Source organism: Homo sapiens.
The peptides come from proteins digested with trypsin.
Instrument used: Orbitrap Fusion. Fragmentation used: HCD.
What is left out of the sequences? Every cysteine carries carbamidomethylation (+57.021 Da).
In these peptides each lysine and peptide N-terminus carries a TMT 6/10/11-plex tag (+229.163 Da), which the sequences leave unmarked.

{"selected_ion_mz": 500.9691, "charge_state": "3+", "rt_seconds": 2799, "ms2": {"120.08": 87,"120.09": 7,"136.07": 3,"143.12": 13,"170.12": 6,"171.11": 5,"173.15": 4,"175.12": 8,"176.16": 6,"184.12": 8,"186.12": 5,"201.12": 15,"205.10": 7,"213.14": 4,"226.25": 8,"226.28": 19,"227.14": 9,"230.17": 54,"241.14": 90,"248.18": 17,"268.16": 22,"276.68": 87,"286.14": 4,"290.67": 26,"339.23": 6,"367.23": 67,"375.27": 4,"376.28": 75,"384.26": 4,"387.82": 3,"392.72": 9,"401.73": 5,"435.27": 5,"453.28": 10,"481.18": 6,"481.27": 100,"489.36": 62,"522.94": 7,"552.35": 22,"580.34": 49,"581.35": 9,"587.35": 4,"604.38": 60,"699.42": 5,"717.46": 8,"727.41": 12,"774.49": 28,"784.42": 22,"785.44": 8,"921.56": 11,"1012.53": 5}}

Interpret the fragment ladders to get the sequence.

The precursor at m/z 500.9691 with charge 3+ has a neutral mass of 1499.885 Da.

y series read C-terminus first; origin at water plus a proton (19.018):
y1 376.28: +357.26 = K(+229.16)
y2 489.36: +113.08 = L/I
y3 604.38: +115.02 = D
y5 774.49: +170.11 = tentatively A + V, or G + L/I, order unknown
y6 921.56: +147.07 = F
Delta mass, final y ion to intact peptide (MH+): 579.33 = a gap that this step does not resolve

We read the b series from the N-terminus, starting from a proton (1.007):
b1 367.23: +366.22 = H with the terminal +229.16
b2 481.27: +114.04 = N
b3 580.34: +99.07 = V
b4 727.41: +147.07 = F
b5 784.42: +57.01 = G
b7 1012.53: +228.11 = tentatively D + L/I, or E + V, or M + P, order unknown
Whole peptide (MH+, less water) minus the last b ion: 470.35 = tentatively K(+229.16) + L/I, order unknown

The complement of y 604.38 lies 113.10 from b 784.42: L/I

This spectrum was matched to HNVFGLDLK, which has a computed mass of 1499.887 Da. The ladders do not distinguish L from I.

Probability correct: 99%
Labelled peaks: 120.08 imm(F) | 143.12 internal GL-CO | 171.11 internal GL | 184.12 b1++ | 205.10 internal FG | 230.17 tag ion | 241.14 b2++ | 286.14 internal GLD | 290.67 b3++ | 339.23 a1 | 367.23 b1 | 376.28 y1 | 392.72 b5++ | 453.28 a2 | 481.27 b2 | 489.36 y2 | 552.35 a3 | 580.34 b3 | 604.38 y3 | 699.42 a4 | 727.41 b4 | 774.49 y5 | 784.42 b5 | 921.56 y6 | 1012.53 b7